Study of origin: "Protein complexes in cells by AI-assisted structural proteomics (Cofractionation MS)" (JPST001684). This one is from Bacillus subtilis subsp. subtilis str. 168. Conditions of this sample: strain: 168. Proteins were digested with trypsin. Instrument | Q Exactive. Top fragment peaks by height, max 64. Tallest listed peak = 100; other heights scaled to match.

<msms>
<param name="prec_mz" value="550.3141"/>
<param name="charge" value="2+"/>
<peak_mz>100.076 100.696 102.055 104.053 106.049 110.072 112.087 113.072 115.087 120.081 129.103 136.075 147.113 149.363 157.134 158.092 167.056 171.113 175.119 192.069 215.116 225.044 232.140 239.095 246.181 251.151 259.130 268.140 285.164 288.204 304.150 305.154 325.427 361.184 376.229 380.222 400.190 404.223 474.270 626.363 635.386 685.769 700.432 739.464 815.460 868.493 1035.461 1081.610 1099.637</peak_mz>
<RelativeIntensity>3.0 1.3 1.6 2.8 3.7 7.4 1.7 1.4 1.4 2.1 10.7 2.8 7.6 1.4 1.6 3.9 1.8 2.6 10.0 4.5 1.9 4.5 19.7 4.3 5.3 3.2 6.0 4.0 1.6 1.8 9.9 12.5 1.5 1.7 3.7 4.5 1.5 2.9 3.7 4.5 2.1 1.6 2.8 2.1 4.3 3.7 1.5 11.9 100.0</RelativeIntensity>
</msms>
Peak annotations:
mz,ion
102.055,imm E
112.087,imm R-NH3
158.092,y1-NH3
175.119,y1
215.116,y2-NH3
232.140,y2
268.140,b2-NH3
285.164,b2
361.184,y3
400.190,b3
474.270,y4
626.363,b5
700.432,y6
815.460,y7
868.493,b7
Interpretation: QRDLLIEGR - almost certain, 99%
Mods: none; Formula: C46H82N16O15; Bonds covered: 6 of 8; Source protein: Glutamate synthase [NADPH] small chain (gltB, O34399); Protein positions: 250-258; Measured neutral mass: 1098.614 Da; Order not fixed by the main ion series: Q1-R2